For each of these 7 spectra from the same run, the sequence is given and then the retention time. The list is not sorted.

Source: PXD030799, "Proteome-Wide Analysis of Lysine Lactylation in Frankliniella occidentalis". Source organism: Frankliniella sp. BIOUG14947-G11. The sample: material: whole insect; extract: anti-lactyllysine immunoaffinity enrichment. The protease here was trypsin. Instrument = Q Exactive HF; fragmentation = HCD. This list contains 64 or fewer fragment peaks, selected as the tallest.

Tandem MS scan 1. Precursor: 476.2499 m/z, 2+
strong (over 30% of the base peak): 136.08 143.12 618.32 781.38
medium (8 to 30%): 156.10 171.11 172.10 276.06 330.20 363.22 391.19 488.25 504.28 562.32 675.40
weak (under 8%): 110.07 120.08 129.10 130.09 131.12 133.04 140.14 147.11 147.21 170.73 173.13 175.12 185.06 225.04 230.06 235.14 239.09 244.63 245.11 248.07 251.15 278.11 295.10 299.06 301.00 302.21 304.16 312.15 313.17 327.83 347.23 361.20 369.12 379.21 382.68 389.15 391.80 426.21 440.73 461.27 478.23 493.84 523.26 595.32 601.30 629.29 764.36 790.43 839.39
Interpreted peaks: 136.08: imm. Y | 143.12: a_2 | 171.11: b_2 | 175.12: y_1 | 278.11: internal YN | 304.16: y_2 | 382.68: y_5-NH3++ | 391.19: y_5++ | 440.73: y_6++ | 478.23: internal YNK(+72.02) | 504.28: y_3 | 601.30: y_4-NH3 | 618.32: y_4 | 764.36: y_5-NH3 | 781.38: y_5
Best candidate: AVYNK(+72.02)ER - 90%
Retention time: 16.9 min

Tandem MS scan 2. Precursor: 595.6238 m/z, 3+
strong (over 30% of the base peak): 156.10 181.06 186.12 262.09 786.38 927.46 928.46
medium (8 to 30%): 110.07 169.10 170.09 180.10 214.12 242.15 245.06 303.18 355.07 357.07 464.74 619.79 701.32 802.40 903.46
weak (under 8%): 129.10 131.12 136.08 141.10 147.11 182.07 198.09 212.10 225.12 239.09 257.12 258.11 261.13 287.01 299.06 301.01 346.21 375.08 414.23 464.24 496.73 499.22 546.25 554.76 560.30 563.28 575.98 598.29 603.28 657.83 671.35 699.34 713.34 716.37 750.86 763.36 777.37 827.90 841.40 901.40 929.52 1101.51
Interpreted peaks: 110.07: imm. H | 136.08: imm. Y | 186.12: a_2 | 198.09: y_3-NH3++ | 214.12: b_2 | 257.12: y_2-H2O | 258.11: y_2-NH3 | 499.22: y_4 | 598.29: y_5 | 619.79: y_10++ | 699.34: y_6 | 701.32: y_11++ | 750.86: y_12++ | 777.37: y_13-H2O++ | 786.38: y_7 | 901.40: y_8 | 1101.51: y_9
Best candidate: NVAVYHK(+72.02)DSTVSHQQ - 90%
Retention time: 22.7 min

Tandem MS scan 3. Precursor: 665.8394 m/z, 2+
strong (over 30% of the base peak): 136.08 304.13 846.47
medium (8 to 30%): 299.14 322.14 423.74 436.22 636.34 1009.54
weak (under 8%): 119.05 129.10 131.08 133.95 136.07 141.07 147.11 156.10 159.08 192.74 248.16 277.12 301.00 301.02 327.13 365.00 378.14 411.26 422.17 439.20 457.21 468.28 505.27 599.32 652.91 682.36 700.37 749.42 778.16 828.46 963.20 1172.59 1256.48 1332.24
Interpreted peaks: 129.10: y_1-H2O | 131.08: a_2 | 136.08: imm. Y | 141.07: b_2-H2O | 147.11: y_1 | 159.08: b_2 | 248.16: y_2 | 299.14: internal YY-CO | 304.13: b_3-H2O | 322.14: b_3 | 327.13: internal YY | 411.26: internal PLK(+72.02) | 423.74: y_7++ | 436.22: y_4 | 468.28: internal PLK(+72.02)G | 505.27: y_8++ | 599.32: internal PLK(+72.02)GM | 636.34: y_5 | 700.37: internal PLK(+72.02)GMT | 749.42: y_6 | 828.46: y_7-H2O | 846.47: y_7 | 1009.54: y_8 | 1172.59: y_9
Best candidate: GTYYPLK(+72.02)GMTK - 90%
Retention time: 44.2 min

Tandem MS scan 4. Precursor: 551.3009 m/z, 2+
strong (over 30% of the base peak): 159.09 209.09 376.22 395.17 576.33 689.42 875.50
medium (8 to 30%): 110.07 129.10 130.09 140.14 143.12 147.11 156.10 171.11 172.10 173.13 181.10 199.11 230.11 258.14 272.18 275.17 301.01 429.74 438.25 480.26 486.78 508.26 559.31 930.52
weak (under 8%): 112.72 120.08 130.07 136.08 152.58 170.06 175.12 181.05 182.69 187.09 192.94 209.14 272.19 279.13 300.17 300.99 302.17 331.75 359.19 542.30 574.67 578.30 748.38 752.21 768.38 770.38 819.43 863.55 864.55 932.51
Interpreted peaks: 129.10: y_1-H2O | 130.09: y_1-NH3 | 147.11: y_1 | 159.09: imm. W | 199.11: a_2 | 209.09: b_2-H2O | 230.11: internal TQ | 258.14: y_2-NH3 | 272.18: internal WL-CO | 275.17: y_2 | 300.17: internal WL | 302.17: internal K(+72.02)T | 359.19: y_3-NH3 | 376.22: y_3 | 395.17: b_3-H2O | 429.74: y_6-NH3++ | 438.25: y_6++ | 486.78: y_7++ | 508.26: b_4-H2O | 559.31: y_4-NH3 | 576.33: y_4 | 689.42: y_5 | 875.50: y_6
Best candidate: EPWLK(+72.02)TQK - 90%
Retention time: 35.4 min

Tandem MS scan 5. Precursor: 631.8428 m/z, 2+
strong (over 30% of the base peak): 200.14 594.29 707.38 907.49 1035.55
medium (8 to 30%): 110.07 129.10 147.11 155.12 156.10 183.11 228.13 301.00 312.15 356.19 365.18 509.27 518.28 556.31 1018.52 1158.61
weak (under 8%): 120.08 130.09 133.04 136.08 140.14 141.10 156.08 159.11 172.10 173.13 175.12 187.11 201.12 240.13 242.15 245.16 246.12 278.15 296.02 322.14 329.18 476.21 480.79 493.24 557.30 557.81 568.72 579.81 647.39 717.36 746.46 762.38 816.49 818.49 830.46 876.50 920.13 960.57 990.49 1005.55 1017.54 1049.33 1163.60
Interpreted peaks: 129.10: y_1-H2O | 130.09: y_1-NH3 | 147.11: y_1 | 200.14: a_2 | 228.13: b_2 | 242.15: internal IQ | 278.15: y_2 | 329.18: internal QK(+72.02) | 356.19: b_3 | 365.18: y_3 | 476.21: y_4-NH3 | 493.24: y_4 | 509.27: y_8-H2O++ | 518.28: y_8++ | 556.31: b_4 | 594.29: y_5 | 707.38: y_6 | 907.49: y_7 | 1017.54: y_8-H2O | 1018.52: y_8-NH3 | 1035.55: y_8
Best candidate: NIQK(+72.02)ITQSMK - 90%
Retention time: 33.9 min

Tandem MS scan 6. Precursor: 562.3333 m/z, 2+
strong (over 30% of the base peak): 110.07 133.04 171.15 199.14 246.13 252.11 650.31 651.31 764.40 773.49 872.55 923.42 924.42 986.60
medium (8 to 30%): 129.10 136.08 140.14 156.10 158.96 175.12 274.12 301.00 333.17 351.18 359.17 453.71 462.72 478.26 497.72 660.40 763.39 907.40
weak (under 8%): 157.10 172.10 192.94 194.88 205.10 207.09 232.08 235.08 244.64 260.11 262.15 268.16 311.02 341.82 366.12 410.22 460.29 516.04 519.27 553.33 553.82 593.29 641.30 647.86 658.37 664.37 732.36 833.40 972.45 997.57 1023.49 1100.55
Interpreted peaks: 110.07: imm. H | 175.12: y_1 | 235.08: b_2-NH3 | 252.11: b_2 | 333.17: b_3-H2O | 351.18: b_3 | 410.22: b_7-NH3++ | 460.29: y_4 | 553.33: parent-H2O++ | 553.82: parent-NH3++ | 660.40: y_5 | 664.37: b_5 | 773.49: y_6 | 872.55: y_7 | 986.60: y_8
Best candidate: HNVIK(+72.02)TAIR - 90%
Retention time: 23.8 min

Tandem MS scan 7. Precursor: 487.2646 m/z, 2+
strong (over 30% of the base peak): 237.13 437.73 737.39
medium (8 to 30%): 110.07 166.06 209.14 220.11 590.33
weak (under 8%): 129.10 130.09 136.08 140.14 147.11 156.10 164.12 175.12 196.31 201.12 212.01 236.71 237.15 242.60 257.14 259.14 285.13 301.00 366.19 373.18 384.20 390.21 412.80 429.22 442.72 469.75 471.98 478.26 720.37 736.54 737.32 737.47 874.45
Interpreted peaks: 110.07: imm. H | 175.12: y_1 | 209.14: a_2 | 237.13: b_2 | 257.14: internal HF-CO | 259.14: y_2-NH3 | 285.13: internal HF | 366.19: b_3-H2O | 373.18: y_3-NH3 | 384.20: b_3 | 390.21: y_3 | 429.22: y_6-NH3++ | 437.73: y_6++ | 478.26: parent-H2O++ | 590.33: y_4 | 720.37: y_5-NH3 | 737.39: y_5 | 874.45: y_6
Best candidate: VHFK(+72.02)NTR - 90%
Retention time: 14.2 min